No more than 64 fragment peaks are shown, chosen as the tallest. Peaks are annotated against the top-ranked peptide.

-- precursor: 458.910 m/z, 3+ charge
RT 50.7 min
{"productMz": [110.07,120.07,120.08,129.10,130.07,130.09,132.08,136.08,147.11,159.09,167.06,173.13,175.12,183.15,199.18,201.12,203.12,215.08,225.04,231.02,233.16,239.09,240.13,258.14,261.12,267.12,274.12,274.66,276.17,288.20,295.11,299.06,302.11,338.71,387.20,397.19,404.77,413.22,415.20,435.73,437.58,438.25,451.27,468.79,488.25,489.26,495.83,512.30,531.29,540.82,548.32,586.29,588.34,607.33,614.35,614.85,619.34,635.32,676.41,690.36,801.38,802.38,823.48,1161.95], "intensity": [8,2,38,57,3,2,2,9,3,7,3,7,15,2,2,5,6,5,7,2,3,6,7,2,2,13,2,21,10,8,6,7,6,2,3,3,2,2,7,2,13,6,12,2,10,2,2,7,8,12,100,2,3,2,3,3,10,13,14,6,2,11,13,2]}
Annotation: 175.12 y1; 288.20 y2; 451.27 y3; 548.32 y4; 274.66 y4 2+; 676.41 y5; 338.71 y5 2+; 823.48 y6; 468.79 y7 2+; 512.30 y8 2+; 540.82 y9 2+; 614.35 y10 2+; 295.11 b2; 531.29 y4-NH3; 488.25 b5-CH4SO; 635.32 b6-CH4SO; 267.12 a2; 437.58 precursor-CH4SO 3+; 173.13 internal SL-CO; 201.12 internal SL; 240.13 internal GSL-H2O; 258.14 internal GSL; 261.12 internal PY; 276.17 internal FK; 120.08 imm F; 136.08 imm Y; 614.85 y10 2+ isotope
Leading candidate: M[Oxidation]FGSLFKPYIR
Reliability: 0.90
Could also be: none
Modified residues: oxidation on M1
Formula: C66H99N15O15S
Theoretical neutral mass: 1373.7166 Da
Intensity explained: 64%
Cleavages seen: 10 of 10
Source protein: Pleckstrin homology domain-containing family G member 5 (PLEKHG5, O94827)
Position in protein: 427-437
Organism: Homo sapiens

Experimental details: Species: Homo sapiens. Proteolytic enzyme: trypsin. Fragmentation method: HCD.